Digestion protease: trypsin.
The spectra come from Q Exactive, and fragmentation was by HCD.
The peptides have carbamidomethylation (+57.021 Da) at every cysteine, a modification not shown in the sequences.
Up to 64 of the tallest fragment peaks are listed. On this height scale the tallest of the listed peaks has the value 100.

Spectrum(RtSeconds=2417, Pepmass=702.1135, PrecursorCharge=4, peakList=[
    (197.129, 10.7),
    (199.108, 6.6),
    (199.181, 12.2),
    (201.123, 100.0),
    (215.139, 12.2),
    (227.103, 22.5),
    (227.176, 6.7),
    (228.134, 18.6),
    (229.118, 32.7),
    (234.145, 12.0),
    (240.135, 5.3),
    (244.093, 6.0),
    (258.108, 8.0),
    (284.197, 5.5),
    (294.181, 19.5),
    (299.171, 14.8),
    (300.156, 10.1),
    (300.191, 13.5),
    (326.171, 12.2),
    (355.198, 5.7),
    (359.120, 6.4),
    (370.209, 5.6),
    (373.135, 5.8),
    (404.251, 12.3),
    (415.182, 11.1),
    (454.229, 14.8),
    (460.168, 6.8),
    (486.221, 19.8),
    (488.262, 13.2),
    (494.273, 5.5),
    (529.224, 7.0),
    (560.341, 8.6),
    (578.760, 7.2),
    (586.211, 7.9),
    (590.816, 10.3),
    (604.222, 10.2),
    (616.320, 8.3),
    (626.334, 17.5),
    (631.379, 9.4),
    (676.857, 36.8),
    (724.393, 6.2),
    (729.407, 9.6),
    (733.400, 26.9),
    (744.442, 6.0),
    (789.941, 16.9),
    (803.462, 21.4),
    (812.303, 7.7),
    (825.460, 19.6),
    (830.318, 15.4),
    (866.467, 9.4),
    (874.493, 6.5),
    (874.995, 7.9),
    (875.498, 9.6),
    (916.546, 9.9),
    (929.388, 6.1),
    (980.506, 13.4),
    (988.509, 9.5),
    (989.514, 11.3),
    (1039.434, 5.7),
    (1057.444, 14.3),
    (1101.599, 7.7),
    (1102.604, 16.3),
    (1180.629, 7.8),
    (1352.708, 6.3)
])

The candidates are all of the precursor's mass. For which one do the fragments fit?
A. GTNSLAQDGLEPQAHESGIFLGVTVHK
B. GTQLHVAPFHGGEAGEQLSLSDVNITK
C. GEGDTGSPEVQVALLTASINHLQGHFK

C
Match counts for b and y ions: 0 for A, 0 for B and 23 for C.

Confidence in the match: secure, 99%
Annotation: 197.129 is int(LT-H2O), 199.108 is int(PE-CO), 199.181 is int(LL-CO), 201.123 is int(SI), 215.139 is int(LT), 227.103 is int(PE), 227.176 is int(LL), 228.134 is int(VQ), 244.093 is b3, 284.197 is int(VAL), 294.181 is y2, 299.171 is int(QVA), 326.171 is int(PEV), 359.120 is b4, 454.229 is int(PEVQ), 460.168 is b5, 488.262 is y4, 586.211 is b7-H2O, 590.816 is y10^2+, 604.222 is b7, 616.320 is y5, 626.334 is y11^2+, 676.857 is y12^2+, 724.393 is y13-H2O^2+, 729.407 is y6, 733.400 is y13^2+, 789.941 is y14^2+, 812.303 is b9-H2O, 825.460 is y15^2+, 830.318 is b9, 866.467 is y7, 874.995 is y16^2+, 875.498 is y16^2+ isotope, 929.388 is b10, 980.506 is y8, 1039.434 is b11-H2O, 1057.444 is b11, 1101.599 is y20^2+, 1180.629 is y10, 1352.708 is y12
Probable co-eluting peptide: DIADAITAAGVAVSK (2+), giving 229.118 is b2, 234.145 is y2, 300.156 is b3, 404.251 is y4, 415.182 is b4, 486.221 is b5, 560.341 is y6, 631.379 is y7, 803.462 is y9, 916.546 is y10